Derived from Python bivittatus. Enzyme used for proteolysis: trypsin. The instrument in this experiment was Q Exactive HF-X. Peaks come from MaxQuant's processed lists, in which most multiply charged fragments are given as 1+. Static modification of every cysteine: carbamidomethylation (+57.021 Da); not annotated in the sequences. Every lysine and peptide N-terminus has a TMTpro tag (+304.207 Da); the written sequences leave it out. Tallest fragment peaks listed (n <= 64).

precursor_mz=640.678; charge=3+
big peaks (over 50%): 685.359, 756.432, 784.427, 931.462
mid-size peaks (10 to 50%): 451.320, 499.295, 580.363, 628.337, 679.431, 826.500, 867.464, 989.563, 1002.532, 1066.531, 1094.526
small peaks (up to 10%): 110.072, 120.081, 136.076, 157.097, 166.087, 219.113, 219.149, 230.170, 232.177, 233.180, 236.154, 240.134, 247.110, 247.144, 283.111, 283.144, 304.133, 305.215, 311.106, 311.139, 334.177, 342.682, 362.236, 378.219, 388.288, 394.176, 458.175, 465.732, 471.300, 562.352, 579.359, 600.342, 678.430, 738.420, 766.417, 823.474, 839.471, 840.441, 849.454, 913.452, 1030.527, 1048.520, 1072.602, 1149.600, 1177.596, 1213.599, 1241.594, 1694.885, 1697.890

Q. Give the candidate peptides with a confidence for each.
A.
* GHEGVM(ox)YFVEK, near certain, 99%

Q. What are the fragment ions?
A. y1 +K 451.320, y2 +E 580.363, y3 +V 679.431, y4 +F 826.500, y5 +Y 989.563, b1 +G 362.236, b2 +H 499.295, b3 +E 628.337, b4 +G 685.359, b5 +V 784.427, b6 +M(ox) 931.462, b7 +Y 1094.526, b8 +F 1241.594, y2-18 562.352, y6-64 1072.602, b4-18^2 334.177, b5-18 766.417, b6-64 867.464, b6-18 913.452, b7-64 1030.527, b8-64 1177.596, a2 471.300, a3 600.342, a5 756.432, a7 1066.531, a8 1213.599, internal GV 157.097, internal FV-28 219.149, internal VM(ox) 247.110, internal FV 247.144, internal M(ox)Y-28 283.111, internal YF-28 283.144, internal GVM(ox) 304.133, internal M(ox)Y 311.106, internal YF 311.139, internal M(ox)YF 458.175, imm H 110.072, imm F 120.081, imm Y 136.076, intact tag 305.215

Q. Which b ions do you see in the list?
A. b1, b2, b3, b4, b5, b6, b7 and b8.